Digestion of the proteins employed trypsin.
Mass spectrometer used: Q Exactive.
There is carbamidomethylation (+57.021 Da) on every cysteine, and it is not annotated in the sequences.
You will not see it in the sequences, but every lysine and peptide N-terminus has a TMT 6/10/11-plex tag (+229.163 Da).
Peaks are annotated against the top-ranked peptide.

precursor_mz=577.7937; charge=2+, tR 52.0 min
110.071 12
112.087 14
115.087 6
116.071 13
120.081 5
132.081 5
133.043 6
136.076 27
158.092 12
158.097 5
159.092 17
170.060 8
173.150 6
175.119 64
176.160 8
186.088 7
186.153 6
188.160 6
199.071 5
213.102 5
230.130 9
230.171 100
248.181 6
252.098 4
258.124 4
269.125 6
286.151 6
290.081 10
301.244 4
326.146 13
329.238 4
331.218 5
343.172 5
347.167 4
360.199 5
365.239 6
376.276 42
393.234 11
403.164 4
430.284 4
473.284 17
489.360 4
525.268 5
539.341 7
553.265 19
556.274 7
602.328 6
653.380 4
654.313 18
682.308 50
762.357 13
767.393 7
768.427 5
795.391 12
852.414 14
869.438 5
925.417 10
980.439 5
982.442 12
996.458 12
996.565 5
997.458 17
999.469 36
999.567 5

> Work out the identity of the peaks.
175.119 y1 +R; 360.199 y3 +GQ; 473.284 y4 +L; 602.328 y5 +E; 762.357 y6 +C; 393.234 b1 +Y; 553.265 b2 +C; 682.308 b3 +E; 795.391 b4 +L; 852.414 b5 +G; 158.092 y1-NH3; 286.151 y2-NH3; 343.172 y3-NH3; 365.239 a1; 525.268 a2; 654.313 a3; 767.393 a4; 403.164 internal-CEL; 112.087 imm R-NH3; 133.043 imm C(cam); 136.076 imm Y; 230.171 intact tag

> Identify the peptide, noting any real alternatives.
YCELGQR, very high, 99%

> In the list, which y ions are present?
y1, y3, y4, y5 and y6.

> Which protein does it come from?
Uncharacterized oxidoreductase TDA5 (TDA5, Q06417), residues 281 to 287.

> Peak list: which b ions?
b1, b2, b3, b4 and b5.

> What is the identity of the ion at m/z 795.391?
m/z: 795.391 | Ion: b4 | Description: the first 4 residues (YCEL), charge 1+